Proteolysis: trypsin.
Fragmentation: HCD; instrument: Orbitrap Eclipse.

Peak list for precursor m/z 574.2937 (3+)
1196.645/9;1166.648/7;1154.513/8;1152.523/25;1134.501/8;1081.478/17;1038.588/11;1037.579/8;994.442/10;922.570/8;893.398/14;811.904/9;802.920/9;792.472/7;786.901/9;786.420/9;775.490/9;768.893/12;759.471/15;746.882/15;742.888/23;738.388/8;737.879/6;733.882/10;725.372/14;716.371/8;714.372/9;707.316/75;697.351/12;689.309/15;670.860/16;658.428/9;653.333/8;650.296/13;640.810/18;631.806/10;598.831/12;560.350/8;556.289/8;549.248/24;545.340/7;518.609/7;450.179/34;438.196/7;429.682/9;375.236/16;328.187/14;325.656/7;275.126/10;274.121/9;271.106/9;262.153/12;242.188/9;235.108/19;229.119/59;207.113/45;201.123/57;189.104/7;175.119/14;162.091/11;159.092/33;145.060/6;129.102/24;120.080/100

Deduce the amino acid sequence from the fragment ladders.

For the precursor at m/z 574.2937 in charge state 3+, the neutral mass is 1719.859 Da.

y ladder, read from the C-terminal end, beginning with water plus a proton (19.018):
y1 175.119: +156.101 = R
y3 450.179: +275.060 = possibly C(+57.02) + D (order not shown)
y4 549.248: +99.069 = V
y5 650.296: +101.048 = T
y6 707.316: +57.020 = G
y7 893.398: +186.082 = W
y8 994.442: +101.044 = T
y9 1081.478: +87.036 = S
y10 1152.523: +71.045 = A
From the end of the y ladder to the whole peptide (MH+): 568.34 = an open gap

b series, read from the N-terminus, starting from a proton (1.007):
b2 229.119: +228.112 = possibly D + L/I, or E + V, or M + P (order not shown)
b3 328.187: +99.068 = V

b 328.187 plus y 1152.523 differs from the neutral mass plus two protons by 241.16 = possibly K + L/I (order not shown)

Result: <gap 228.112>V<gap 241.16>ASTWGTV<gap 275.060>R, incomplete where a mass is shown.

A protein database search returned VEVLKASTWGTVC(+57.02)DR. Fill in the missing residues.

VE weighs 228.111, for the gap of 228.112.
LK weighs 241.179, for the gap of 241.16.
C(+57.02)D weighs 275.058, for the gap of 275.060.
Total: 1719.861 Da calculated, 1719.859 Da from the precursor.

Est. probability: 99%
Fragment assignments: 175.12 = y1 +R, 450.18 = y3 +C(+57.02)D, 549.25 = y4 +V, 275.13 = y4++, 650.30 = y5 +T, 707.32 = y6 +G, 893.40 = y7 +W, 994.44 = y8 +T, 1081.48 = y9 +S, 1152.52 = y10 +A, 640.81 = y11++ +K, 697.35 = y12++ +L, 746.88 = y13++ +V, 229.12 = b2 +VE, 328.19 = b3 +V, 716.37 = b13++, 689.31 = y6-H2O, 438.20 = y7-H2O++, 1134.50 = y10-H2O, 631.81 = y11-H2O++, 737.88 = y13-H2O++, 201.12 = a2, 242.19 = int(LK), 159.09 = immonium W